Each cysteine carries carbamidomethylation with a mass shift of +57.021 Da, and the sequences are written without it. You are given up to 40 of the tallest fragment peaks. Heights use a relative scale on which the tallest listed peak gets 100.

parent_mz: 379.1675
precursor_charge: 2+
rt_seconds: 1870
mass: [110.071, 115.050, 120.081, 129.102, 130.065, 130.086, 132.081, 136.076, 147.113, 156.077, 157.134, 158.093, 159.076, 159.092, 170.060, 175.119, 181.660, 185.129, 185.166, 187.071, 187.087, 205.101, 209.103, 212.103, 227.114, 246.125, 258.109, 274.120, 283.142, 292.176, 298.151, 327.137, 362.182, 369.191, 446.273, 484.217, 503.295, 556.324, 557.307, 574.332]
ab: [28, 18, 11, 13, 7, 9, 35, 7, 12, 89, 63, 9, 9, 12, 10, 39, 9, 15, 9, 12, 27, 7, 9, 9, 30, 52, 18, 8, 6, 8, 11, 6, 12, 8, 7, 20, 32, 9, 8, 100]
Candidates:
1. SWDAAAH, secure
Elemental formula: C33H44N10O11
Intensity explained: 36%
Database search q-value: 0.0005
Organism: Mycobacterium tuberculosis
Measured neutral mass: 756.320 Da
Peak identities: 156.077 y1 | 227.114 y2 | 298.151 y3 | 369.191 y4 | 484.217 y5 | 274.120 b2 | 209.103 y2-H2O | 246.125 a2 | 258.109 internal-DAA | 110.071 H immonium | 159.092 W immonium

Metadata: The sample was obtained from Mycobacterium tuberculosis H37Rv. Proteins were digested with trypsin. Tandem mass spectra were obtained on Orbitrap Eclipse.